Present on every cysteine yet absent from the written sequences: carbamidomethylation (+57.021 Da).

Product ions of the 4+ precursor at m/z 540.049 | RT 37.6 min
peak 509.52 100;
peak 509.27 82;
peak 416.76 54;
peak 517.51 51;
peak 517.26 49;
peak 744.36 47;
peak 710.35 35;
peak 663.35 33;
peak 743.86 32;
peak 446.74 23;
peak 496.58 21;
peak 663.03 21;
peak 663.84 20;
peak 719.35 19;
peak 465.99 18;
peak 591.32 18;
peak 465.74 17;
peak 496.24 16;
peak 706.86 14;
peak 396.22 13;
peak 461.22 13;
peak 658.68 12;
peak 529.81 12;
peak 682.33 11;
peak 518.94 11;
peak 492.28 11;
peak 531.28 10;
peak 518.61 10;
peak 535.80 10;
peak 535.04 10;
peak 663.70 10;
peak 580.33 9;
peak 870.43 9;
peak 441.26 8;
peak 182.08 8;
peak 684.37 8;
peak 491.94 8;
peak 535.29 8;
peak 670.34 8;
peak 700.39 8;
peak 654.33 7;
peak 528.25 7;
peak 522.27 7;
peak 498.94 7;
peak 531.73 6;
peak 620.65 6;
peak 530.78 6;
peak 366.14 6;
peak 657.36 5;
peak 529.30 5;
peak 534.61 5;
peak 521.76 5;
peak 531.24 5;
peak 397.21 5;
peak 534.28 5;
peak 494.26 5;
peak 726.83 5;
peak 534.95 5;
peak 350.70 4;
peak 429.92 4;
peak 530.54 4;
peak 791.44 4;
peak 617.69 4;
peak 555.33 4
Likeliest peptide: AVVREEADKTPELRQRLF (prob. 90%)
PTMs: none; Chemical formula: C94H157N29O29; Monoisotopic mass: 2156.1702 Da; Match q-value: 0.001; Protein: tRNA (uracil(54)-C(5))-methyltransferase (CHLRE_01g021150v5, A0A2K3E624); Protein positions: 195-212; Termini: one end was not made by the enzyme
Assigned peaks:
- y6²⁺, 416.76
- y16³⁺, 663.03
- y8²⁺, 529.81
- y12³⁺+i, 492.28
- p-NH3⁴⁺, 535.80
- y9²⁺, 580.33
- b8, 870.43
- b6, 684.37
- y12³⁺, 491.94
- b12-H2O²⁺, 654.33
- y10³⁺, 429.92
- b5, 555.33

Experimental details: The sample was taken from Chlamydomonas reinhardtii. Recorded for this sample: run type: fraction series; strain: UTEX 90; material: whole-cell native extract; treatment: DSSO crosslinking (0.5 mM, 1 hour); extract: size exclusion chromatography fraction of native extract; fraction: SEC fraction 16. Protein cleavage by chymotrypsin. Setup: Orbitrap Fusion Lumos, CID.